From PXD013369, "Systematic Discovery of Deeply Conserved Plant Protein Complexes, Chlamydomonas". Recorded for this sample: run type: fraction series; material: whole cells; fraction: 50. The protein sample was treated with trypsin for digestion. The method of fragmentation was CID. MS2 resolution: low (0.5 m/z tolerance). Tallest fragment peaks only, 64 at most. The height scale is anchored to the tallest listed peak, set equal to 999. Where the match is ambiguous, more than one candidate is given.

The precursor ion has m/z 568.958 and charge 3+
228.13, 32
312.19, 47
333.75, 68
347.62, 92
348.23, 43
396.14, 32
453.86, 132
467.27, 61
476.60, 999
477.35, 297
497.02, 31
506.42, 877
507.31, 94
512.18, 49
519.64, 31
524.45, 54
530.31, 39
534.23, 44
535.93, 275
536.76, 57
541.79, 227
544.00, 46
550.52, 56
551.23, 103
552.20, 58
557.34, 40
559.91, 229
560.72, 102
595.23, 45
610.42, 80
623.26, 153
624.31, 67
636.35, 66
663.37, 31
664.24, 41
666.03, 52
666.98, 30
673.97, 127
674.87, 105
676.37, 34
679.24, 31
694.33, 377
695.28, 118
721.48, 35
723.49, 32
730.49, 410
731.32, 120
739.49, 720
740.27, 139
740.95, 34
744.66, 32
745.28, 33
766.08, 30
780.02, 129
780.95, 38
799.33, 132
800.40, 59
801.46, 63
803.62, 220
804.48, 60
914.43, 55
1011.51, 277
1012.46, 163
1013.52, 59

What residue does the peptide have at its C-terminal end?
K, lysine.

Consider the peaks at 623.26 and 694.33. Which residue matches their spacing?
Here the gap is 71.07, a match for alanine (A) with its residue mass of 71.04.

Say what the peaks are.
ion	m/z
y5	636.35
y6	799.33
y7	914.43
y8	1011.51
y8 2+	506.42
y9 2+	541.79
y10 2+	610.42
y12 2+	739.49
y13 2+	803.62
b5	623.26
b6	694.33
b6 2+	347.62
b7 2+	396.14
b8 2+	453.86
b11 2+	673.97
b12 2+	730.49
b13 2+	780.02
b6-H2O	676.37
b5 isotope	624.31
b6 isotope	695.28
y6 isotope	800.40
y8 isotope	1012.46

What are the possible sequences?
{"VKEEHAPDYYNIVK": "high, 99%"}

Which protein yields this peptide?
Uncharacterized protein (CHLRE_10g455500v5, A8I0F0), residues 126 to 139.

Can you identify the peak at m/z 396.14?
The ion b7 2+ gives the peak at m/z 396.14; it corresponds to the first 7 residues (VKEEHAP), charge 2+.